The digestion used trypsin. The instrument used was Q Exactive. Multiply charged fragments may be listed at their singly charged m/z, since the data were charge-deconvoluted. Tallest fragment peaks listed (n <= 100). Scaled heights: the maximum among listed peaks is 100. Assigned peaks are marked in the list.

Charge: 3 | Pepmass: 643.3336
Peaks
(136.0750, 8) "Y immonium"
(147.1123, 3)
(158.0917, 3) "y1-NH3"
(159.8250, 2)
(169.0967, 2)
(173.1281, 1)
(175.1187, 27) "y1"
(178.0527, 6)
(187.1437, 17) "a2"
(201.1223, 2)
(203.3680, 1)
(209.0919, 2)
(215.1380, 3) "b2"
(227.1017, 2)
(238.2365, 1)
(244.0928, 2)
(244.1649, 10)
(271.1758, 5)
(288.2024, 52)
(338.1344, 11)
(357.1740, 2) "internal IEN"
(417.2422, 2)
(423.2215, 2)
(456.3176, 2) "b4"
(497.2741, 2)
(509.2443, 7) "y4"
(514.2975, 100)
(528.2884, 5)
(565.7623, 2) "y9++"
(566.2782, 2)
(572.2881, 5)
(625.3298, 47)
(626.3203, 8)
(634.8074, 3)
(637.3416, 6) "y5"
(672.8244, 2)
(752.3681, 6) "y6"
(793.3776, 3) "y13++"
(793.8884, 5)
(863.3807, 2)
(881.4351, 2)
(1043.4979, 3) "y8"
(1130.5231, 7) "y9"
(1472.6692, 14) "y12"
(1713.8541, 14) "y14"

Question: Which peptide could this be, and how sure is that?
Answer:
* TLKIENVSYQDKGNYR	99%

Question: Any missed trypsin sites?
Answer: 2 left uncut: after K3 and K12.

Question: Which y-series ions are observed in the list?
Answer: y1, y4, y5, y6, y8, y9, y12, y13 and y14.

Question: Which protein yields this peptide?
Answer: Neural cell adhesion molecule L1-like protein (CHL1, O00533), residues 294 to 309.